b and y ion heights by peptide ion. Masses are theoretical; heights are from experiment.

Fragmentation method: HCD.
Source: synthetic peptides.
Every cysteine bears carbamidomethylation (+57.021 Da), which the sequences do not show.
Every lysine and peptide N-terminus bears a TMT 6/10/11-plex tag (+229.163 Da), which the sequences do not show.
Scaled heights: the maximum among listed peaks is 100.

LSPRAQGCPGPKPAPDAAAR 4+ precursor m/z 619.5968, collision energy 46
175.1190; 60 [y1]
246.1561; 5 [y2]
252.1323; 1 [y5^2]
300.6586; 3 [y6^2]
317.1932; 6 [y3]
342.2237; 7 [b4^2]
343.2543; 21 [b1]
377.7423; 2 [b5^2]
388.2303; 100 [y4]
430.2863; 38 [b2]
441.7716; 3 [b6^2]
470.2823; 6 [b7^2]
503.2572; 6 [y5]
550.2976; 19 [b8^2]
563.3325; 2 [y9^2]
569.9958; 16 [b12^3]
598.8240; 4 [b9^2]
600.3100; 24 [y6]
602.3467; 2 [b13^3]
611.8589; 7 [y10^2]
626.0258; 6 [b14^3]
627.3347; 21 [b10^2]
640.3696; 7 [y11^2]
671.3471; 9 [y7]
675.8611; 2 [b11^2]
688.8960; 11 [y12^2]
696.7190; 19 [b16^3]
720.3980; 1 [b17^3]
754.4773; 2 [b5]
767.7561; 1 [b19^3]
768.3999; 63 [y8]
768.9113; 2 [y13^2]
797.4221; 1 [y14^2]
854.4901; 2 [b12^2]
882.5359; 1 [b6]
939.5573; 3 [b7]
1044.5748; 1 [b16^2]
1099.5880; 3 [b8]
1253.6622; 5 [b10]
1350.7150; 2 [b11]

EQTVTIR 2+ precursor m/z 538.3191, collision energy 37
175.1190; 100 [y1]
288.2030; 6 [y2]
359.2128; 20 [b1]
389.2507; 6 [y3]
487.2714; 12 [b2]
488.3191; 2 [y4]
588.3190; 33 [b3]
589.3668; 8 [y5]
687.3875; 36 [b4]
717.4254; 20 [y6]
788.4351; 54 [b5]
901.5192; 14 [b6]

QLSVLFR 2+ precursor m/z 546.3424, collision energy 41
175.1190; 100 [y1]
322.1874; 11 [y2]
358.2288; 41 [b1]
435.2714; 8 [y3]
471.3128; 25 [b2]
534.3398; 10 [y4]
558.3448; 90 [b3]
621.3719; 14 [y5]
657.4133; 78 [b4]
734.4559; 25 [y6]
770.4974; 38 [b5]

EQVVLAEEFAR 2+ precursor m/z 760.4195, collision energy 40
175.1190; 94 [y1]
246.1561; 14 [y2]
359.2128; 74 [b1]
393.2245; 55 [y3]
487.2714; 99 [b2]
522.2671; 46 [y4]
586.3398; 95 [b3]
651.3097; 9 [y5]
685.4082; 100 [b4]
722.3468; 19 [y6]
798.4922; 52 [b5]
835.4308; 22 [y7]
869.5294; 29 [b6]
934.4993; 28 [y8]
998.5720; 20 [b7]
1033.5676; 17 [y9]
1127.6146; 15 [b8]
1161.6262; 24 [y10]
1274.6830; 2 [b9]

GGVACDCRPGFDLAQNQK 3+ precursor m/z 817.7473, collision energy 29
376.2757; 9 [y1]
443.2816; 2 [b3]
504.3343; 1 [y2]
514.3187; 2 [b4]
553.2576; 2 [b8^2]
618.3773; 2 [y3]
674.3493; 2 [b5]
746.4358; 2 [y4]
761.3425; 6 [b12^2]
789.3763; 12 [b6]
817.4730; 100 [y5]
831.9328; 12 [y12^2]
930.5570; 5 [y6]
1346.7266; 3 [y10]

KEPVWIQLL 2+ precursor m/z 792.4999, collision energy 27
132.1019; 2 [y1]
245.1860; 3 [y2]
373.2445; 5 [y3]
456.7996; 7 [b4^2]
486.3286; 1 [y4]
549.8392; 16 [b5^2]
587.4281; 2 [b1]
606.3813; 37 [b6^2]
670.4105; 100 [b7^2]
672.4079; 1 [y5]
716.4707; 5 [b2]
726.9526; 76 [b8^2]
868.5291; 3 [y7]
912.5919; 5 [b4]
1098.6711; 5 [b5]
1211.7552; 10 [b6]
1339.8138; 2 [b7]

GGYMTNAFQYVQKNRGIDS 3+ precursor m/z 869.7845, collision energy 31
507.2765; 33 [b3]
638.3170; 67 [b4]
704.8909; 33 [y10^2]
739.3646; 33 [b5]
842.4544; 67 [y12^2]
853.4075; 67 [b6]
924.4446; 100 [b7]
974.0135; 33 [b13^2]
1199.5717; 33 [b9]

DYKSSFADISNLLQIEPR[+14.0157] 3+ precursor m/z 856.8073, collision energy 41
189.1346; 20 [y1]
286.1874; 85 [y2]
345.1971; 21 [b1]
415.2299; 4 [y3]
433.2628; 4 [b3^2]
476.7788; 3 [b4^2]
508.2605; 5 [b2]
520.2949; 15 [b5^2]
528.3140; 6 [y4]
593.8290; 12 [b6^2]
629.3476; 11 [b7^2]
656.3726; 10 [y5]
686.8611; 100 [b8^2]
743.4031; 14 [b9^2]
769.4567; 10 [y6]
786.9191; 15 [b10^2]
843.9406; 27 [b11^2]
882.5407; 3 [y7]
900.4826; 7 [b12^2]
952.5504; 1 [b4]
957.0247; 1 [b13^2]
996.5837; 3 [y8]
1039.5824; 1 [b5]
1083.6157; 8 [y9]
1196.6997; 7 [y10]
1257.6880; 1 [b7]
1311.7267; 3 [y11]
1372.7148; 4 [b8]
1382.7638; 2 [y12]
1529.8323; 1 [y13]
1616.8643; 1 [y14]
1703.8962; 1 [y15]

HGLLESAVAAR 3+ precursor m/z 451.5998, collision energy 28
175.1190; 11 [y1]
184.1182; 7 [b1^2]
208.6344; 5 [y4^2]
212.6289; 6 [b2^2]
246.1561; 6 [y2]
269.1710; 27 [b3^2]
317.1932; 35 [y3]
325.7130; 24 [b4^2]
367.2291; 23 [b1]
390.2343; 28 [b5^2]
416.2616; 45 [y4]
424.2506; 34 [b2]
433.7503; 15 [b6^2]
469.2689; 3 [b7^2]
487.2987; 35 [y5]
537.3347; 100 [b3]
574.3307; 77 [y6]
650.4187; 24 [b4]
703.3734; 46 [y7]
779.4613; 8 [b5]
816.4574; 9 [y8]
937.5305; 3 [b7]